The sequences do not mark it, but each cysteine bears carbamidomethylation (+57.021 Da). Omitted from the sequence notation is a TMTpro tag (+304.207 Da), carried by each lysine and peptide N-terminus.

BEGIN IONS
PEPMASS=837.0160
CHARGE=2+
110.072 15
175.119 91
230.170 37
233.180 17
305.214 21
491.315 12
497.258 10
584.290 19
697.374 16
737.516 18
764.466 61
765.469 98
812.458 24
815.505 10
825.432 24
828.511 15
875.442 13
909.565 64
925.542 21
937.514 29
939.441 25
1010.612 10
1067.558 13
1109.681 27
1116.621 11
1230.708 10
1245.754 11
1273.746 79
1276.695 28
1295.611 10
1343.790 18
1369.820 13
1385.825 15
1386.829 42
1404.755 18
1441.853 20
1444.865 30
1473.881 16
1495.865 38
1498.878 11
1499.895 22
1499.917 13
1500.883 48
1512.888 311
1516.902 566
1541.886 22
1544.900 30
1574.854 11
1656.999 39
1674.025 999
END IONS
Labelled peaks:
- 175.12: y1
- 305.21: cleaved tag
- 737.52: b1
- 764.47: y6
- 909.57: b3
- 1010.61: b4
- 1109.68: b5
- 1385.83: b7
Likeliest peptide: KGDTVYILR [probable]
Chemical formula: C64[13C]14H131N15[15N]4O20; Monoisotopic mass: 1672.0169 Da; Error: +0.3 ppm; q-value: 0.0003; Residues the ladder does not order: G2-D3, Y6-I7

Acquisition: The sample was obtained from Python bivittatus. Conditions of this sample: material: heart ventricle tissue; mixed: pooled feeding timepoints (TMT multiplex). Digestion of the proteins employed trypsin. Instrument: Q Exactive HF-X. Processing: isotope clusters collapsed and converted to charge 1; other peaks left as measured.